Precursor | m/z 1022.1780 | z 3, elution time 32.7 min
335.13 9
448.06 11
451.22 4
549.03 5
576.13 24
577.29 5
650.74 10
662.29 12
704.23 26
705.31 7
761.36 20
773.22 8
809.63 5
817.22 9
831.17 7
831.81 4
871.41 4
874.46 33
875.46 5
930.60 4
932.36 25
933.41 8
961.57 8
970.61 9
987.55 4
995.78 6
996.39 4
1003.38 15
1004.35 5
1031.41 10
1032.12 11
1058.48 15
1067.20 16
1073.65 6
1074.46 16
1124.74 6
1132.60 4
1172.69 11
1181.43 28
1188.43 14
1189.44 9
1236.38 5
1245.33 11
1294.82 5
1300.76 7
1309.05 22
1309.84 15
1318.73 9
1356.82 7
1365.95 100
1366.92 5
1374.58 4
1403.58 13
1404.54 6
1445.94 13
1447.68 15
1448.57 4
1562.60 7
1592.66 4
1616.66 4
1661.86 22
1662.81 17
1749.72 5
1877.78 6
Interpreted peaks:
335.13,y_2
448.06,y_3
576.13,y_4
704.23,y_5
817.22,y_6
932.36,y_7
1003.38,y_8
1074.46,y_9
1188.43,y_10
1403.58,y_12
662.29,b_3
761.36,b_4
874.46,b_5
961.57,b_6
1132.60,b_8
1318.73,b_10
1447.68,b_11
1562.60,b_12
1661.86,b_13
831.81,b_13^2
995.78,b_16^2
1031.41,b_17^2
1067.20,b_18^2
1124.74,b_19^2
1181.43,b_20^2
1245.33,b_21^2
1309.05,b_22^2
1365.95,b_23^2
1445.94,b_24^2
1356.82,b_23-H2O^2
1058.48,b_18-H2O^2 or b_18-NH3^2
577.29,y_4 iso1
705.31,y_5 iso1
875.46,b_5 iso1
933.41,y_7 iso1
1004.35,y_8 iso1
1189.44,y_10 iso1
1404.54,y_12 iso1
1448.57,b_11 iso1
1662.81,b_13 iso1
Sequence: (itraq8)-DEIVLSGNSVEDVSQNAADLQQIC(cam)R
ID confidence: confident, 99%
Competing matches: n/a
Error: +1.2 ppm; Explained intensity: 80%; Cleavages seen: 19 of 24

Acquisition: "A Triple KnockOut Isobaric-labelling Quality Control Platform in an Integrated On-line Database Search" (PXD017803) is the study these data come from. Sample organism: Saccharomyces cerevisiae. The study presents a quality control platform for isobaric-tag (TMTpro) quantification built on a Triple Knock-Out yeast digest standard, in which knockout channels reveal ratio compression from ion interference. Labelled standard digests are acquired with different acquisition methods to compare interference and instrument performance. Enzyme: trypsin. The experiment used CID for fragmentation. Fragment tolerance: 0.5 m/z.